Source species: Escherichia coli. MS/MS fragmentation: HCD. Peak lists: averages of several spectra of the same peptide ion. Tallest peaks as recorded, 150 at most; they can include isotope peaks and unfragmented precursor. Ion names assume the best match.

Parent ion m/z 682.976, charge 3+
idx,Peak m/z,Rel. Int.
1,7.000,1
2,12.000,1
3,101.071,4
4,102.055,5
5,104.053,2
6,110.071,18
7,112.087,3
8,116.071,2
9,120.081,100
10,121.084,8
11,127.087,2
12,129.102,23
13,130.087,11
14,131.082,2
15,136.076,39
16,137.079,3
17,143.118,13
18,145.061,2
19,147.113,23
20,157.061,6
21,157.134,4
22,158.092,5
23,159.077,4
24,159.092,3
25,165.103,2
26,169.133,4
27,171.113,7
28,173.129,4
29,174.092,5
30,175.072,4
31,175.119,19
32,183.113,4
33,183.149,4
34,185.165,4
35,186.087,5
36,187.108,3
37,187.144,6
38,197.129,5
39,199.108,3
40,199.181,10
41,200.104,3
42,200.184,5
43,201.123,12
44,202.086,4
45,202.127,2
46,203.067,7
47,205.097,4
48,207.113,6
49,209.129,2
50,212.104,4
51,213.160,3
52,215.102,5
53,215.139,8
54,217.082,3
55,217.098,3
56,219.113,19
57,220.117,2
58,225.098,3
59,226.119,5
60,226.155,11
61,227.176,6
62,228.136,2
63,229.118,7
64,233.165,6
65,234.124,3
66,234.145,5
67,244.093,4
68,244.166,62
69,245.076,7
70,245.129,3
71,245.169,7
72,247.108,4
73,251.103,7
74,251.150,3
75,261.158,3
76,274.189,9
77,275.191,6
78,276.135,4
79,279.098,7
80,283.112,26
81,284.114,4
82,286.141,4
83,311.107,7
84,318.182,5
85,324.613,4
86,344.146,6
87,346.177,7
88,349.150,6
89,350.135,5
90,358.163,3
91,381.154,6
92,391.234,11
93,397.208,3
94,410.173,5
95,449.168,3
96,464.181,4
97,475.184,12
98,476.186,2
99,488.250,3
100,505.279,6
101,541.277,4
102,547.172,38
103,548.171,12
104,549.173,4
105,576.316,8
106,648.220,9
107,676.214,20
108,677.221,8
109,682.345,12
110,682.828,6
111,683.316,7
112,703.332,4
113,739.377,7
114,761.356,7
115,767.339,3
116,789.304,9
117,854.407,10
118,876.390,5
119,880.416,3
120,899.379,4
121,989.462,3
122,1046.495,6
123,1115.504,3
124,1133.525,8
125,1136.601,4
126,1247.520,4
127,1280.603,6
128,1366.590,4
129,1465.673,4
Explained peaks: 147.113 = y1 | 244.166 = y2 | 391.234 = y3 | 505.279 = y4 | 576.316 = y5 | 739.377 = y6 | 854.407 = y7 | 311.107 = b2 | 410.173 = b3 | 789.304 = b6 | 129.102 = y1-H2O | 130.087 = y1-NH3 | 226.155 = y2-H2O | 488.250 = y4-NH3 | 247.108 = b2-CH4SO | 346.177 = b3-CH4SO | 283.112 = a2 | 143.118 = int(GL-CO) | 145.061 = int(SG) | 158.092 = int(AN-CO) | 171.113 = int(GL) | 186.087 = int(AN) | 201.123 = int(LD-CO) | 229.118 = int(LD) | 233.165 = int(IF-CO) | 245.129 = int(FP) | 251.103 = int(DY-CO) | 261.158 = int(IF) | 279.098 = int(DY) | 286.141 = int(GLD) | 349.150 = int(YAN) | 350.135 = int(DYA) | 464.181 = int(DYAN) | 102.055 = Imm-E | 104.053 = Imm-M | 120.081 = Imm-F | 136.076 = Imm-Y | 121.084 = Imm-F 13C | 137.079 = Imm-Y 13C | 202.127 = int(LD-CO) 13C | 245.169 = y2 13C | 284.114 = a2 13C
Sequences that fit:
* M(+15.99)YVDEIFSGLDYANFPK + a sodium ion in place of a proton (+21.982 Da) (site open) [firm, 99%]
Protein's organism: Escherichia coli